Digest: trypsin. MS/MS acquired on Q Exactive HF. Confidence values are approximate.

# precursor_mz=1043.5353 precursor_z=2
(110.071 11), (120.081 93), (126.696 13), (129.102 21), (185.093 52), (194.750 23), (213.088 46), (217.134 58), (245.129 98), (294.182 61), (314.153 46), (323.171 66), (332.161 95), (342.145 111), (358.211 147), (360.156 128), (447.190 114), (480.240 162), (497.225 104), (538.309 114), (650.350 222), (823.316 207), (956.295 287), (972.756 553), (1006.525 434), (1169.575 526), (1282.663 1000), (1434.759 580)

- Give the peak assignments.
  y2 294.182 | y4 480.240 | y6 650.350 | y9 1006.525 | y10 1169.575 | y11 1282.663 | b2 213.088 | b3 360.156 | b4 447.190 | y1-H2O 129.102 | b3-H2O 342.145 | a2 185.093 | a3 332.161 | internal-PF-CO 217.134 | internal-PF 245.129 | internal-PFL 358.211 | imm(F) 120.081

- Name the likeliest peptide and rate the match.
  DPFSPFLLYLQDAVGEFK
Probability: 99%

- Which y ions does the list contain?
  y2, y4, y6, y9, y10 and y11.

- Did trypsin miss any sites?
  No missed sites.

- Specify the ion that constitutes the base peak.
  For m/z 1282.663, the assignment is y11: the last 11 residues (LYLQDAVGEFK), charge 1+.

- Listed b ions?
  b2, b3 and b4.